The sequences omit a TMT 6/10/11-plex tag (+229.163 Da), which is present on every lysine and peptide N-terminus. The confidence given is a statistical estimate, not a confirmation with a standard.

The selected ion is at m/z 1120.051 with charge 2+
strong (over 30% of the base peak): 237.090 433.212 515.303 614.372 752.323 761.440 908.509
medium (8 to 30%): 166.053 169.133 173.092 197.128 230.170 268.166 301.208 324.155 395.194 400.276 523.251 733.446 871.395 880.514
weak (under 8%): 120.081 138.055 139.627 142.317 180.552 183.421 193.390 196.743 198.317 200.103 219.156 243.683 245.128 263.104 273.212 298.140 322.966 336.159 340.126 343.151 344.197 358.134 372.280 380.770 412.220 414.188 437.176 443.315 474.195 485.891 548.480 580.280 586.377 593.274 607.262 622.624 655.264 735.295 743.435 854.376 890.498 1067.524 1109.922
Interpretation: AVDVFFPPEAQNDFPVAM(ox)
Match confidence: very strong
Mods: oxidation on M18
Species: Canis lupus
Order not shown by the fragments: P7-D13
Assignments:
- F immonium, 120.081
- y1, 166.053
- PV-CO internal, 169.133
- y2-CH4SO, 173.092
- PV internal, 197.128
- AQ internal, 200.103
- cleaved tag, 230.170
- y2, 237.090
- FP internal, 245.128
- DF internal, 263.104
- PVA internal, 268.166
- a1, 273.212
- PEA internal, 298.140
- b1, 301.208
- PPE internal, 324.155
- y3, 336.159
- FPV internal, 344.197
- QND internal, 358.134
- a2, 372.280
- PPEA internal, 395.194
- b2, 400.276
- y4, 433.212
- NDFP internal, 474.195
- b3, 515.303
- PPEAQ internal, 523.251
- y5, 580.280
- a4, 586.377
- b4, 614.372
- PEAQND internal, 655.264
- a5, 733.446
- b5-H2O, 743.435
- b5, 761.440
- a6, 880.514
- b6-H2O, 890.498
- b6, 908.509

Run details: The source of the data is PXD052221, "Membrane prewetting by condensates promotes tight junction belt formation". This sample is of Canis lupus familiaris origin. Sample details: strain: MDCK-II. Protein cleavage by trypsin. The experiment used Orbitrap Fusion Lumos as its mass spectrometer.